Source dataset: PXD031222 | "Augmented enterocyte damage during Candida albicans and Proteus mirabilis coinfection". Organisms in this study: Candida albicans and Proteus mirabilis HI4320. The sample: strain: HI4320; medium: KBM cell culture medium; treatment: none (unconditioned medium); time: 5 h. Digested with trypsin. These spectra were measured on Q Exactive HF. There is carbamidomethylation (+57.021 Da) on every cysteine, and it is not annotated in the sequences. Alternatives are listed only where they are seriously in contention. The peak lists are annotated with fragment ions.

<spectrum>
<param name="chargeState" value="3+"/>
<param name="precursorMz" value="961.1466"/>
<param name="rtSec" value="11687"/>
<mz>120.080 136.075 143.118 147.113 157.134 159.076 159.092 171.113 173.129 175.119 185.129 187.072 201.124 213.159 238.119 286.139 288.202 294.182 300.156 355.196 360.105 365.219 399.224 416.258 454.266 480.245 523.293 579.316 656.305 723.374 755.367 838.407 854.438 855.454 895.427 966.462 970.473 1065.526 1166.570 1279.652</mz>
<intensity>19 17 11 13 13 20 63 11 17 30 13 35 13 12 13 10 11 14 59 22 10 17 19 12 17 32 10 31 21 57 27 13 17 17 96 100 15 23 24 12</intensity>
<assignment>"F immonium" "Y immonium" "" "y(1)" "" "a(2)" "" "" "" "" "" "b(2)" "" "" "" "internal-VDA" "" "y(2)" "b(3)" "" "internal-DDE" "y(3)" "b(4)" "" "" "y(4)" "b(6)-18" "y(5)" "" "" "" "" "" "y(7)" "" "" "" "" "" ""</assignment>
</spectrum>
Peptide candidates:
* DALVAANIEMGLALADDEVDYLVDAFK, 90%
Modifications: none
Precursor mass error: +2.7 ppm
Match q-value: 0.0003
From protein: Phosphoribosylformylglycinamidine synthase (purL, B4EZW3)
Order not fixed by the main ion series: D1-A2, A5-D20, Y21-L22